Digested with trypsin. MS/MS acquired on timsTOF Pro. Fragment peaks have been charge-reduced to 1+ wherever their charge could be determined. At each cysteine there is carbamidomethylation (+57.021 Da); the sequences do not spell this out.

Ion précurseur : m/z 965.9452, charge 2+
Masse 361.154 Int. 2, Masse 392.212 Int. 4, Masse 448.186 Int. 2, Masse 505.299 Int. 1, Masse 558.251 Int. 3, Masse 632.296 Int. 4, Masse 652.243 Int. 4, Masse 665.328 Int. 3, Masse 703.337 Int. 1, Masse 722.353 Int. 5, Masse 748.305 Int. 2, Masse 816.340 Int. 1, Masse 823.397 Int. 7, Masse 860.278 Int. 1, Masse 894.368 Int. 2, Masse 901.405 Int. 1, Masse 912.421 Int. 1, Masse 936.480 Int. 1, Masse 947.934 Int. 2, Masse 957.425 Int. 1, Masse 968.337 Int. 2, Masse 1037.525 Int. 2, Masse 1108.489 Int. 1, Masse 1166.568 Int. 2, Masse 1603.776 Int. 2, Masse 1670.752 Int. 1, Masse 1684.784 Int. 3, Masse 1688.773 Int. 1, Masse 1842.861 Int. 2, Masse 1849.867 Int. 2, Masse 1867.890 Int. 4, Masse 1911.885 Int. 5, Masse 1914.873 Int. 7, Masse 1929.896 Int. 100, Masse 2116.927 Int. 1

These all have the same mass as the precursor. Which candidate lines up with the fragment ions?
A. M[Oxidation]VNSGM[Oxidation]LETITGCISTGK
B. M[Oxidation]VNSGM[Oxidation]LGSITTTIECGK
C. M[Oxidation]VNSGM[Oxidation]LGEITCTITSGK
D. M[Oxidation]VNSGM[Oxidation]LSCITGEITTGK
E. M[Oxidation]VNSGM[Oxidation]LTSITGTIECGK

A, which is M[Oxidation]VNSGM[Oxidation]LETITGCISTGK. Tally of matched b and y ions: 13 for A, 5 for B, 7 for C, 5 for D and 5 for E.

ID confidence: firm
Annotated peaks:
823.397  y8
722.353  y7
652.243  b6
392.212  y4
665.328  y6
1684.784  y16
1037.525  y10
1166.568  y11
894.368  b8
361.154  b3
448.186  b4
748.305  b7-17
936.480  y9
505.299  y5